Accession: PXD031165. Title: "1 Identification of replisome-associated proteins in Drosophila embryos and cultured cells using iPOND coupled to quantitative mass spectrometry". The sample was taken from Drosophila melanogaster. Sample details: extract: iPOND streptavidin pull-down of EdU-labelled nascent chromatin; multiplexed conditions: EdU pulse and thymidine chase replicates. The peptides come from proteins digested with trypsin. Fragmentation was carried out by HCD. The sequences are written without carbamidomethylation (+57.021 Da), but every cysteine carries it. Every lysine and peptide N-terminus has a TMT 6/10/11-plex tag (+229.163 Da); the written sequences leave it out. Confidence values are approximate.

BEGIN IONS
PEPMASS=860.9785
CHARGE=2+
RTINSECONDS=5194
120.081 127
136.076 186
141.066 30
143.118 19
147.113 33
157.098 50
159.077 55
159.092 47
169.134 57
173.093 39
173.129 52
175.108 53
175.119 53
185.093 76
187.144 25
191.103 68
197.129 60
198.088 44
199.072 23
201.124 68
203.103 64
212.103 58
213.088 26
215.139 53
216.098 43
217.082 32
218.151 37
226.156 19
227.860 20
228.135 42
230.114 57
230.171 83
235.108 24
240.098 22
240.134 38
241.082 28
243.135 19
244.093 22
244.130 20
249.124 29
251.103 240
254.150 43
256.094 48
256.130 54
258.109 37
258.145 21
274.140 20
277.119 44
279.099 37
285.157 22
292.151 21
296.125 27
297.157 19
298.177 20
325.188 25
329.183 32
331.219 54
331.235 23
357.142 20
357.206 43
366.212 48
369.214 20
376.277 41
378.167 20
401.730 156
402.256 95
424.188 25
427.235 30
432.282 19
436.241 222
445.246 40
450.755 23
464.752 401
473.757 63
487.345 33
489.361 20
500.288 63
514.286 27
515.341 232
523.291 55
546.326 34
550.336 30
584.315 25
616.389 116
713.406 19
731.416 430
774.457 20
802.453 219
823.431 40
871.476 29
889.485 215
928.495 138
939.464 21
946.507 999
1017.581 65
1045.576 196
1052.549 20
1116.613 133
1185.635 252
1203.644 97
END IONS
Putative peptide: TAITDASGVASLLTTA (99%)
Mods: only the fixed ones
Precursor mass error: -1.9 ppm
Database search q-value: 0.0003
Protein: Heat shock protein 60A (Hsp60A, O02649)
Organism: Drosophila melanogaster
Termini: one end was not made by the enzyme
Assigned peaks: y2 191.103 | y3 292.151 | b1 331.219 | b2 402.256 | b3 515.341 | b4 616.389 | b5 731.416 | b6 802.453 | b7 889.485 | b8 946.507 | b9 1045.576 | b10 1116.613 | b11 1203.644 | y2-H2O 173.093 | y3-H2O 274.140 | b5-H2O 713.406 | b7-H2O 871.476 | b8-H2O 928.495 | b11-H2O 1185.635 | a3 487.345 | a6 774.457 | a9 1017.581 | internal AS-H2O 141.066 | internal GV 157.098 | internal AS 159.077 | internal SL-CO 173.129 | internal TT-CO 175.108 | internal TT-H2O 185.093 | internal IT-CO 187.144 | internal IT-H2O 197.129 | internal ASG-H2O 198.088 | internal TD-H2O 199.072 | internal SL 201.124 | internal TT 203.103 | internal IT 215.139 | internal ASG 216.098 | internal TD 217.082 | internal GVA 228.135 | internal VAS-H2O 240.134 | internal SGV 244.130 | internal VAS 258.145 | cleaved tag 230.171